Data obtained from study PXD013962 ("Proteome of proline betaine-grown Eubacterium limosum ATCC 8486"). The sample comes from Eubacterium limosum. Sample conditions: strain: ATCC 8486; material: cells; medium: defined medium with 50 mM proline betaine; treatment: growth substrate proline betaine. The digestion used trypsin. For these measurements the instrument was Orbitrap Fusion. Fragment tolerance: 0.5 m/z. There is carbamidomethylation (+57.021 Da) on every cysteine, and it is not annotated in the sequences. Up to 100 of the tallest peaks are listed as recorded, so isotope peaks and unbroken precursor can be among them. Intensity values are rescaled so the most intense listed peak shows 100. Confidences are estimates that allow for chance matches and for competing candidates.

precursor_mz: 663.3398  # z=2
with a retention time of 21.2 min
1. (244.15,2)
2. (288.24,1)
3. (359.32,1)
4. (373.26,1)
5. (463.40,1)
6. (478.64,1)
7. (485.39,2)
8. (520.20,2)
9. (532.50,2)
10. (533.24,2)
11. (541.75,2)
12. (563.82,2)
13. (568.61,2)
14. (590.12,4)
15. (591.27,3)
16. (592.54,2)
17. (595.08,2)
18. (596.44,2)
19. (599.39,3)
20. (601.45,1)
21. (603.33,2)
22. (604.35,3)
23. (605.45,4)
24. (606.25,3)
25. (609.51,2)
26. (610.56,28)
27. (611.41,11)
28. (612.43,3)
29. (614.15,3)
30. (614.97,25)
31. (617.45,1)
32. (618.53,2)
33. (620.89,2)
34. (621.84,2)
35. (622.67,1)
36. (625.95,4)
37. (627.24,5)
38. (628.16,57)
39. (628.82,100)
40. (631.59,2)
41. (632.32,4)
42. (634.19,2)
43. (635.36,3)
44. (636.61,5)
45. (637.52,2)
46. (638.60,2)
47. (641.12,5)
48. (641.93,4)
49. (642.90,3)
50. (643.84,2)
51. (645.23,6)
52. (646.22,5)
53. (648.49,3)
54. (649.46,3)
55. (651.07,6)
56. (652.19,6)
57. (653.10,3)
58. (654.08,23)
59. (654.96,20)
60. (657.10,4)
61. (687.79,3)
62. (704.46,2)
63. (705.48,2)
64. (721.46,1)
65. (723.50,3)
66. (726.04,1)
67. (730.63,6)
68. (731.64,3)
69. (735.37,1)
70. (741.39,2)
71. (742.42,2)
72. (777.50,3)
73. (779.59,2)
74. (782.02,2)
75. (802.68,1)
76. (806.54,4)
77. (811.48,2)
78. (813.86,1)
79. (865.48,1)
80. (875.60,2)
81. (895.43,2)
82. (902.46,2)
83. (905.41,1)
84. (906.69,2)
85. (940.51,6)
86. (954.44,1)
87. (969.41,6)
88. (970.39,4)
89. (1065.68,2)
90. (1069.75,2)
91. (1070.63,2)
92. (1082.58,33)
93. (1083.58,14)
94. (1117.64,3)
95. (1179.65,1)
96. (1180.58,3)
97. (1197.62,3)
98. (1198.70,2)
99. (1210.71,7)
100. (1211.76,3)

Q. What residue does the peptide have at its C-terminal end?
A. Residue: proline (P).

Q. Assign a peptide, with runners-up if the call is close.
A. KQEEGYAYIKP
Probability correct: 99%
Runners-up: nothing close

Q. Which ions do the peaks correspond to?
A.
y2 244.15
y10(2+) 599.39
precursor-H2O(2+) 654.08
b7 806.54
y8 940.51
b8 969.41
b8+i 970.39
b9 1082.58
b9+i 1083.58
y10-NH3 1180.58
y10 1197.62
y10+i 1198.70
b10 1210.71
b10+i 1211.76